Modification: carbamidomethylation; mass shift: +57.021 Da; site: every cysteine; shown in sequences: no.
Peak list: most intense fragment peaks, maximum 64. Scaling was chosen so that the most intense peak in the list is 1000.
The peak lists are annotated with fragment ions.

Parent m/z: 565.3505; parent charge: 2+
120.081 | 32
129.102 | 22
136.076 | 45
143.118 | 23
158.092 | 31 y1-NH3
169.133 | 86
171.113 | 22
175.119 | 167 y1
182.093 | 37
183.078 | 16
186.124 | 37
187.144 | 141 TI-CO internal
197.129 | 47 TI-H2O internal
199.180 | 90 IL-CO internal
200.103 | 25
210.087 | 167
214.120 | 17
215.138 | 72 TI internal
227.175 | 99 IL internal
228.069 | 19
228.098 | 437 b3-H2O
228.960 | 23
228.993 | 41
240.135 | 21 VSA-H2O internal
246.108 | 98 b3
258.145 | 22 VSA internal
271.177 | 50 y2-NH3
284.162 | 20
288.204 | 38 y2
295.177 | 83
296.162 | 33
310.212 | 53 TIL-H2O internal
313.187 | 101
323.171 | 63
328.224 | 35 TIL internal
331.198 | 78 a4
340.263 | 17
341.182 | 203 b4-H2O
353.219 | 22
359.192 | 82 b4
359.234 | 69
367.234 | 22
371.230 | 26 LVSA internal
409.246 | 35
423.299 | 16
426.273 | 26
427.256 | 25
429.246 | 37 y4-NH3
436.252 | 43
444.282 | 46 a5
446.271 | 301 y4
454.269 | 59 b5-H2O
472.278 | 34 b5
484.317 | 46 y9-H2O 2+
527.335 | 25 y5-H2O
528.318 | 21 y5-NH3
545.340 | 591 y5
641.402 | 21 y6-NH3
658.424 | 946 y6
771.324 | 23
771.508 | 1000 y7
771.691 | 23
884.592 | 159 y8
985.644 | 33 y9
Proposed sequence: GSTILLVSALR (prob. 99%)
Calculated monoisotopic mass: 1128.6867 Da; Error: -0.2 ppm; Matched intensity: 81%; Backbone bonds with an ion: 8 of 10; Residues the ladder does not order: G1-S2, S8-A9

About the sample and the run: Sample conditions: organism: Metallosphaera javensis; material: whole cells; treatment: none (host monoculture). Proteins were proteolysed with trypsin. Peptides were fragmented with HCD and the spectra were recorded on Orbitrap Exploris 480.